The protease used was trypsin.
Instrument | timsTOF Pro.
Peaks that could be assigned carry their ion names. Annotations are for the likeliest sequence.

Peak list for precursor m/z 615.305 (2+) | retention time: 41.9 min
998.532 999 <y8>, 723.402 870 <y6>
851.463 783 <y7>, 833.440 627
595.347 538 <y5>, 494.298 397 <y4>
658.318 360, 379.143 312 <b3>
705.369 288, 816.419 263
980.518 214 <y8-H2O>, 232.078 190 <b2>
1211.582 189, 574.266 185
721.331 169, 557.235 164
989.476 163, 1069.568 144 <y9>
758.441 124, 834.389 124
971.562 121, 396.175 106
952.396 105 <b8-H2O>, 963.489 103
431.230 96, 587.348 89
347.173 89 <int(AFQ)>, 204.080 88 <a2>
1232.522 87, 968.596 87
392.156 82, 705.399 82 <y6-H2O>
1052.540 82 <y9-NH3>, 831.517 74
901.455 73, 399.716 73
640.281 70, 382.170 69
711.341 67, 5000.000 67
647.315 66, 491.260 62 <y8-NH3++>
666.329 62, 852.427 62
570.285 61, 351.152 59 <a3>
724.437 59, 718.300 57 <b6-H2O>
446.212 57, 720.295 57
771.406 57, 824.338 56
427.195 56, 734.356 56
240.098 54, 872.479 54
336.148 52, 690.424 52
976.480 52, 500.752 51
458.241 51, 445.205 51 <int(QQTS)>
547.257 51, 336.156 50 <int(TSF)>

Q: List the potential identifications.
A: {"C[+57.0215]AFQQTSFIK": 0.99}

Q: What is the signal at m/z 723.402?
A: It is y6 at m/z 723.402: the last 6 residues (QTSFIK), charge 1+.